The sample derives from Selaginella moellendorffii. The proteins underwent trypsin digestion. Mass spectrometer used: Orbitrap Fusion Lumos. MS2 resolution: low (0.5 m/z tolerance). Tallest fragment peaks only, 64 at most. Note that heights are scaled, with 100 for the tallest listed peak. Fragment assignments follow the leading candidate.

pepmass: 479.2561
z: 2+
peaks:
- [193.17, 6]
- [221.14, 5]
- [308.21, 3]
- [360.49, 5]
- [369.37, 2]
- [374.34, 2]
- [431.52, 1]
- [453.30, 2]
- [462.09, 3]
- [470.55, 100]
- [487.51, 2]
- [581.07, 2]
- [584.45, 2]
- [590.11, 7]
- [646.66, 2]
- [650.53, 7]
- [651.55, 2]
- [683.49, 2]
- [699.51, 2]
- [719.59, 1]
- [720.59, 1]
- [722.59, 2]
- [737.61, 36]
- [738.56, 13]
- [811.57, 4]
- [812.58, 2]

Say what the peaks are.
374.34 → y3 +VQK
487.51 → y4 +L
650.53 → y5 +Y
737.61 → y6 +S
221.14 → b2 +GY
308.21 → b3 +S
584.45 → b5 +YL
683.49 → b6 +V
811.57 → b7 +Q
719.59 → y6-H2O
453.30 → b4-H2O
193.17 → a2
470.55 → p-H2O^2+
651.55 → y5 13C
738.56 → y6 13C
812.58 → b7 13C

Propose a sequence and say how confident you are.
GYSYLVQK 99%

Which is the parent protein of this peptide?
Amine oxidase domain-containing protein (SELMODRAFT_446650, D8ST96), residues 241 to 248 (shared; other genes: 3).

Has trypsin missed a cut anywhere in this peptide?
It has none.